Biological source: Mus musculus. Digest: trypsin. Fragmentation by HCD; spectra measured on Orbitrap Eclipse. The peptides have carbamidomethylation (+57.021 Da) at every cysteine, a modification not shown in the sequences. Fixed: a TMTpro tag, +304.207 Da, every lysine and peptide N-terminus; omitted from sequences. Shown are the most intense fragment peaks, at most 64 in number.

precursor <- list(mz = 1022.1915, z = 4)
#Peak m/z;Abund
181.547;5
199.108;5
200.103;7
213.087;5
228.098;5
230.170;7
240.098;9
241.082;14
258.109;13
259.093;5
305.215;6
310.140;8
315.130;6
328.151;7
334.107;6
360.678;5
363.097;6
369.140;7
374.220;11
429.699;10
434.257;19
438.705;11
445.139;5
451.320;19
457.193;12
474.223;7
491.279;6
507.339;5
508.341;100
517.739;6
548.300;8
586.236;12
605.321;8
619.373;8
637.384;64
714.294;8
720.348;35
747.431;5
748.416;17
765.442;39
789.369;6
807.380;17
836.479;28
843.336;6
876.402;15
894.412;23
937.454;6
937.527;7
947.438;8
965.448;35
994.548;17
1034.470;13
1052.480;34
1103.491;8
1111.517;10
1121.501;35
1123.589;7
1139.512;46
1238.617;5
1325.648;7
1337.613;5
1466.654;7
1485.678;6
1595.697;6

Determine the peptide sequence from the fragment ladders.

In neutral form, the 4+ precursor at m/z 1022.1915 has a mass of 4084.737 Da.

y ladder as read from the C-terminus, with water plus a proton (19.018) as the base:
y1 451.320: +432.302 = K(+304.21)
y2 508.341: +57.021 = G
y3 637.384: +129.043 = E
y4 765.442: +128.058 = Q
y5 836.479: +71.037 = A
y6 937.527: +101.048 = T
y7 994.548: +57.021 = G
y8 1123.589: +129.041 = E
y9 1238.617: +115.028 = D
y10 1325.648: +87.031 = S
y11 1485.678: +160.030 = C(+57.02)
Subtracting the last y ion from MH+: 2600.07 = an unresolved gap

b ladder as read from the N-terminus, with a proton (1.007) as the base:
b1 434.257: +433.250 = E with the terminal +304.21
b2 491.279: +57.022 = G
b3 548.300: +57.021 = G
b4 605.321: +57.021 = G
b5 720.348: +115.027 = D
b6 807.380: +87.032 = S
b7 894.412: +87.032 = S
b8 965.448: +71.036 = A
b9 1052.480: +87.032 = S
b10 1139.512: +87.032 = S
b12 1337.613: +198.101 = tentatively P + T, order unknown
b13 1466.654: +129.041 = E
b14 1595.697: +129.043 = E

Given the precursor mass, the b ion at 1595.697 and the y ion at 1485.678 break bonds that are 1005.38 apart: an unresolved gap

What the steps support is EGGGDSSASS[198.101]EE[1005.38]CSDEGTAQEGK; they leave the rest open.

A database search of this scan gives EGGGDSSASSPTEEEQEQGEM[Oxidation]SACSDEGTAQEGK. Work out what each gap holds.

198.101: PT, 198.100 by calculation
1005.38: EQEQGEM[Oxidation]SA, 1005.371 by calculation
Whole peptide: calculated 4084.737 Da, measured 4084.737.

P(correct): 0.99
Annotated peaks: {"451.320": "y1", "508.341": "y2", "637.384": "y3", "765.442": "y4", "836.479": "y5", "937.527": "y6", "994.548": "y7", "1123.589": "y8", "1238.617": "y9", "1325.648": "y10", "1485.678": "y11", "434.257": "b1", "491.279": "b2", "548.300": "b3", "605.321": "b4", "720.348": "b5", "807.380": "b6", "894.412": "b7", "965.448": "b8", "1052.480": "b9", "1139.512": "b10", "1337.613": "b12", "1466.654": "b13", "1595.697": "b14", "619.373": "y3-H2O", "747.431": "y4-H2O", "748.416": "y4-NH3", "374.220": "y4-H2O++", "789.369": "b6-H2O", "876.402": "b7-H2O", "947.438": "b8-H2O", "1034.470": "b9-H2O", "1121.501": "b10-H2O", "937.454": "a8", "1111.517": "a10", "199.108": "internal PT", "200.103": "internal AQ", "240.098": "internal EQ-H2O", "241.082": "internal EE-H2O", "258.109": "internal EQ", "259.093": "internal EE", "310.140": "internal PTE-H2O", "315.130": "internal EQG", "328.151": "internal PTE", "334.107": "internal GEM[Oxidation]", "363.097": "internal CSD", "457.193": "internal PTEE", "586.236": "internal PTEEE", "714.294": "internal PTEEEQ", "305.215": "whole tag"}